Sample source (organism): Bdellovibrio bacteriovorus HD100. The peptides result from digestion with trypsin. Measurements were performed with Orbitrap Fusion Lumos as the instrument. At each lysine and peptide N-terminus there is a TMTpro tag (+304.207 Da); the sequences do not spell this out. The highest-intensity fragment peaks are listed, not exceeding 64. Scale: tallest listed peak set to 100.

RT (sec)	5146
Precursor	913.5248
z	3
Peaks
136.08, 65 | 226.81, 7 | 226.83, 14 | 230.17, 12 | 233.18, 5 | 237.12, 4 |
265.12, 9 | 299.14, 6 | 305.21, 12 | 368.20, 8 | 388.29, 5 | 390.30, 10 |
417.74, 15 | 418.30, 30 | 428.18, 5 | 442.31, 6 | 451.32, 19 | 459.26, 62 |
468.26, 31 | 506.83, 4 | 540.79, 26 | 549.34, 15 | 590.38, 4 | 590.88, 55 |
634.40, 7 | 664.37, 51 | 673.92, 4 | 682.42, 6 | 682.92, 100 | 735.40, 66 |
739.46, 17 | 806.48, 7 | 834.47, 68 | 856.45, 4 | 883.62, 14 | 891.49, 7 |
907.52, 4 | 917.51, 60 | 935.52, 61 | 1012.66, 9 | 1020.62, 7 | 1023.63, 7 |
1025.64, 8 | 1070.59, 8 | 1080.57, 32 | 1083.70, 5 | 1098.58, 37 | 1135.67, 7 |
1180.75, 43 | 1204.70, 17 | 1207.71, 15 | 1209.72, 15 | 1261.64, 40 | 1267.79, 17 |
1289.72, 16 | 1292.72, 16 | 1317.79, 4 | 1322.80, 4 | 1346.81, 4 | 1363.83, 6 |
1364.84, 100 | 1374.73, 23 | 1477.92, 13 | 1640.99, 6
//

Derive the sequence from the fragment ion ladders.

Charge 3+ and m/z 913.5248 put the neutral mass of the precursor at 2737.553 Da.

Here is the y series, read from the C-terminus and starting from water plus a proton (19.018):
y1 451.32: +432.30 = K(+304.21)
y2 883.62: +432.30 = K(+304.21)
y3 1012.66: +129.04 = E
y4 1083.70: +71.04 = A
y5 1180.75: +97.05 = P
y6 1267.79: +87.04 = S
y7 1364.84: +97.05 = P
y8 1477.92: +113.08 = L/I
y9 1640.99: +163.07 = Y
From the final y ion to the whole peptide (MH+): 1097.57 = a stretch that the mass alone does not identify

b ladder from the N-terminus, baseline proton = 1.007:
b1 418.30: +417.29 = L/I with the terminal +304.21
b2 549.34: +131.04 = M
b3 664.37: +115.03 = D
b4 735.40: +71.03 = A
b5 834.47: +99.07 = V
b6 935.52: +101.05 = T
b7 1098.58: +163.06 = Y
b8 1261.64: +163.06 = Y
b9 1374.73: +113.09 = L/I

The match is LMDAVTYYLPSPAEKK (calculated mass 2737.555 Da). These steps cannot tell L from I.

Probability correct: 99%
Ion assignments:
mz,ion
451.32,y(1)
883.62,y(2)
442.31,y(2)++
1012.66,y(3)
506.83,y(3)++
1083.70,y(4)
1180.75,y(5)
590.88,y(5)++
1267.79,y(6)
634.40,y(6)++
1364.84,y(7)
682.92,y(7)++
1477.92,y(8)
739.46,y(8)++
1640.99,y(9)
418.30,b(1)
549.34,b(2)
664.37,b(3)
735.40,b(4)
834.47,b(5)
935.52,b(6)
1098.58,b(7)
1261.64,b(8)
1374.73,b(9)
1346.81,y(7)-H2O
673.92,y(7)-H2O++
917.51,b(6)-H2O
1080.57,b(7)-H2O
390.30,a(1)
806.48,a(5)
1070.59,a(7)
907.52,precursor-H2O+++
237.12,int. TY-CO
265.12,int. TY
428.18,int. TYY
136.08,Y immonium
305.21,cleaved tag